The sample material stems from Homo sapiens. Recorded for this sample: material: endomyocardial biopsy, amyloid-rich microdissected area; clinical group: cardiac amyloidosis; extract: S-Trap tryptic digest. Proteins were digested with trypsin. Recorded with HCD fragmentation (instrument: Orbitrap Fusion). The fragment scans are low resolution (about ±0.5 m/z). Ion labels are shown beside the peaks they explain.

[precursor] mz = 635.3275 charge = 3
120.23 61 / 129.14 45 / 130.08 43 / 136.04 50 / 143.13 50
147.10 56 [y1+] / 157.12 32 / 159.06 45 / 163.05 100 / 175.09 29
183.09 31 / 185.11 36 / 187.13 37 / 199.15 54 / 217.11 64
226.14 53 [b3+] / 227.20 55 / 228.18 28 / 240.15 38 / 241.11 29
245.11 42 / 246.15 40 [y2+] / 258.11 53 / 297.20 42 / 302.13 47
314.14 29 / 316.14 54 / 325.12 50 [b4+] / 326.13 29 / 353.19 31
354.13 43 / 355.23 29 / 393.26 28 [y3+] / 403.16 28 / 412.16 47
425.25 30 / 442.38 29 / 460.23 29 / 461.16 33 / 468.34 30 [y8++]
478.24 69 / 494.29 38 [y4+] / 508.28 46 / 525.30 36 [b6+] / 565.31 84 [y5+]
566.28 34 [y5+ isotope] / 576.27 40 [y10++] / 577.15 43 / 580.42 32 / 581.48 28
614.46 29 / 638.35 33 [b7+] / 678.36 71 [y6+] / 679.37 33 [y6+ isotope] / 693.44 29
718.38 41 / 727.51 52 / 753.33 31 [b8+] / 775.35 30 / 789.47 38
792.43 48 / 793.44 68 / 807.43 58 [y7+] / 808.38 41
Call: GPAVEALDSEQEIATFVK
Confidence in the match: secure
Chemical formula: C84H134N20O30
Precursor error: +1.7 ppm
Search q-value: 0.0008
From protein: Titin (TTN, Q8WZ42)
Protein positions: 3742-3759
Species: Homo sapiens
Neutral mass: 1902.961 Da